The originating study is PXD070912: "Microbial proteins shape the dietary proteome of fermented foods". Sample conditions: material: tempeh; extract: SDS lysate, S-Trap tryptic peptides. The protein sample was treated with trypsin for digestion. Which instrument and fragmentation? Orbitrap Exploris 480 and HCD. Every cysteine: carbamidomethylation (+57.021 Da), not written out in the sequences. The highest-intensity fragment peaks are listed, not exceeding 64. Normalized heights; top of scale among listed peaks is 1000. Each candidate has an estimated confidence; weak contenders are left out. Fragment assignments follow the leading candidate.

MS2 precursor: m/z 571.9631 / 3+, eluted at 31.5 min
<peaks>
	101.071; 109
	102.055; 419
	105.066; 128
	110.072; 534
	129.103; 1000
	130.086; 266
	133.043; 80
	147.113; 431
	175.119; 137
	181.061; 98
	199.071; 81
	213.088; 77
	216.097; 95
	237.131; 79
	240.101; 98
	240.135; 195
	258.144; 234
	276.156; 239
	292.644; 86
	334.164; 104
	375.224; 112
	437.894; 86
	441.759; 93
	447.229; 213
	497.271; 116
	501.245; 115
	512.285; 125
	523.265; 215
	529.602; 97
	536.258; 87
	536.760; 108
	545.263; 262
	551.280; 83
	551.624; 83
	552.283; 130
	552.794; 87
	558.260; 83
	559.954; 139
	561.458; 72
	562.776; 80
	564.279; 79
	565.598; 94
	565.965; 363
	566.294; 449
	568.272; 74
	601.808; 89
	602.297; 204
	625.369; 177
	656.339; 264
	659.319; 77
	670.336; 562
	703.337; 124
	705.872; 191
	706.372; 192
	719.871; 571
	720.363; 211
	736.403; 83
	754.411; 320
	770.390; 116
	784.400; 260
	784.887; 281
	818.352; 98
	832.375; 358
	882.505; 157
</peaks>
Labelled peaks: 147.113 y1, 276.156 y2, 375.224 y3, 512.285 y4, 625.369 y5, 754.411 y6, 882.505 y7, 441.759 y7 2+, 501.245 b4, 602.297 b5, 703.337 b6, 832.375 b7, 545.263 b9 2+, 601.808 b10 2+, 670.336 b11 2+, 719.871 b12 2+, 784.400 b13 2+, 129.103 y1-H2O, 130.086 y1-NH3, 258.144 y2-H2O, 736.403 y6-H2O, 497.271 y8-H2O 2+, 705.872 y12-H2O 2+, 770.390 y13-H2O 2+, 292.644 b5-H2O 2+, 536.258 b9-H2O 2+, 565.965 precursor-H2O 3+, 566.294 precursor-NH3 3+, 216.097 internal-NT, 102.055 Imm-E, 110.072 Imm-H, 536.760 b9-H2O 2+ iso1, 706.372 y12-H2O 2+ iso1
Plausible peptides:
- RENTTTEKEIHVEK (confidence 0.99)
Modifications: none; Molecular formula: C71H120N22O27; Error: -1.1 ppm; Bond coverage: 10 of 13; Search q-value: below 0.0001; Precursor neutral mass: 1712.867 Da